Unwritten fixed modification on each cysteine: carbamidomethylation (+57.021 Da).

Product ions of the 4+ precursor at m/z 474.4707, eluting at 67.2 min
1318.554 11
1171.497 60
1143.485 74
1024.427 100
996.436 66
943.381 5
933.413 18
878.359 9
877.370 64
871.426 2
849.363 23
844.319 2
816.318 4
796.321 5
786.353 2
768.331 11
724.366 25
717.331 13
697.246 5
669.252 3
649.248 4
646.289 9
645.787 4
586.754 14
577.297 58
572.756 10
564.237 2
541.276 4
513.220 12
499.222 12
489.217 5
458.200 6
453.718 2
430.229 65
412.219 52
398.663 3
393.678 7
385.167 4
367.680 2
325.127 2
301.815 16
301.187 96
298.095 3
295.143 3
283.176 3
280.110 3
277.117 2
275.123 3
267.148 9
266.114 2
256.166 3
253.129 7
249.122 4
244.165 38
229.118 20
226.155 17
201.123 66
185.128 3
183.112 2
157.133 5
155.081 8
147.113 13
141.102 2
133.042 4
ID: DLVDHHCFFFFEGPK
ID confidence: near certain
Modified residues: only the fixed ones
Chemical formula: C90H119N21O23S
Calculated monoisotopic mass: 1893.8508 Da
Precursor error: +1.5 ppm
Intensity explained: 67%
Cleavages seen: 9 of 14
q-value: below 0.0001
From protein: VOC domain-containing protein (SMACR_03010, A0A8S8ZFN0)
Observed mass: 1893.854 Da
Peak annotations: b8 (1024.427) | y3 (301.187) | a2 (201.123) | a8 (996.436) | y4 (430.229) | b9 (1171.497) | y5 (577.297) | y4-H2O (412.219) | y2 (244.165) | y6 (724.366) | b2 (229.118) | y2-H2O (226.155) | y1 (147.113) | b6 (717.331) | b10 (1318.554) | internal-FF-CO (267.148) | internal-GP (155.081) | b11+++ (489.217) | C(cam) immonium (133.042) | internal-FE-CO (249.122) | internal-HH (275.123) | internal-FF (295.143) | y3-H2O (283.176) | internal-HC (298.095) | internal-FE (277.117) | y7 (871.426)

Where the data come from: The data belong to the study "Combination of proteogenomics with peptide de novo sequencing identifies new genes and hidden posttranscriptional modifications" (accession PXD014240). The sample was prepared from Sordaria macrospora. Experimental condition: strain: R19027 (wild type); genotype: wild type; genome: PRJNA391581; material: mycelium; time: 7 days; medium: BMM liquid medium; method: trypsin digestion, pH 8. Protease used: trypsin.